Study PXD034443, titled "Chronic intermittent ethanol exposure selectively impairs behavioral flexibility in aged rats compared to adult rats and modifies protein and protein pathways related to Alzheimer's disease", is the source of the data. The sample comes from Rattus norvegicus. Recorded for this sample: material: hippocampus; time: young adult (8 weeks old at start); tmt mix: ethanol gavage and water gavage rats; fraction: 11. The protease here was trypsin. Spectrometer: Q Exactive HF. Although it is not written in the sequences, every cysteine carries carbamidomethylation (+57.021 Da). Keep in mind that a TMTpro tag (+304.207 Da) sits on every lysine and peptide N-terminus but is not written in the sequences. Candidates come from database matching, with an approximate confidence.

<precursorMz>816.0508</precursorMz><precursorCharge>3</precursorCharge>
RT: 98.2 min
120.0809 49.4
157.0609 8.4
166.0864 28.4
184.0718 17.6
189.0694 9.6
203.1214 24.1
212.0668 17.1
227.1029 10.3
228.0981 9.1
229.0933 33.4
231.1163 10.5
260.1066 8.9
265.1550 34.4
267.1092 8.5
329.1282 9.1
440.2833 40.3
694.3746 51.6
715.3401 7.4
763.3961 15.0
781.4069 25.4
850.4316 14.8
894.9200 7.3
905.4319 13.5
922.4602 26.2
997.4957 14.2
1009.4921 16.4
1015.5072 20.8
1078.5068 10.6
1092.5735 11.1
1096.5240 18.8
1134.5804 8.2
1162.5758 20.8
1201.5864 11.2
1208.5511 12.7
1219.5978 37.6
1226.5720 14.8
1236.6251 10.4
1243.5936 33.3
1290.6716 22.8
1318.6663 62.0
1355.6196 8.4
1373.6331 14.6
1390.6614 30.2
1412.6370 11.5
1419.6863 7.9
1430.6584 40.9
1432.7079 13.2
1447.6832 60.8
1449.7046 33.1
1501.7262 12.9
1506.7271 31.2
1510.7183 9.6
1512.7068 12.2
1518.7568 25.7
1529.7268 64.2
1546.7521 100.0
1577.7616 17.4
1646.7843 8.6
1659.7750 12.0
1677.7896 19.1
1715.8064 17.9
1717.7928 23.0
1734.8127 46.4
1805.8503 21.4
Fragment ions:
m/z 1546.7521: b11
m/z 1529.7268: b11-NH3
m/z 1447.6832: b10
m/z 120.0809: F immonium
m/z 1734.8127: b13
m/z 1430.6584: b10-NH3
m/z 265.1550: y2
m/z 1243.5936: b8
m/z 1390.6614: b9
m/z 166.0864: y1
m/z 922.4602: b5
m/z 1518.7568: a11
m/z 203.1214: VM-CO internal
m/z 1717.7928: b13-NH3
m/z 1805.8503: b14
m/z 1677.7896: b12
m/z 1096.5240: b7
m/z 1009.4921: b6
m/z 1226.5720: b8-NH3
m/z 1373.6331: b9-NH3
m/z 905.4319: b5-NH3
m/z 1659.7750: b12-H2O
m/z 1078.5068: b7-H2O
m/z 231.1163: VM internal
m/z 227.1029: PE internal
m/z 189.0694: MG internal
m/z 260.1066: MGA internal
m/z 1419.6863: a10
Peptide candidates:
#1 NNPEYSSFFGVMGASSAMVF [very high, 99%]
Elemental formula: C104[13C]7H161N23[15N]2O33S2
Mass error: +0.0 ppm
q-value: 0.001
Protein: V-type proton ATPase 16 kDa proteolipid subunit c (Atp6v0c, P63081)
Taxon: Rattus norvegicus
Measured neutral mass: 2445.131 Da
Specificity: one end was not made by the enzyme
Stretches of unproven order: N1-Y5, S15-M18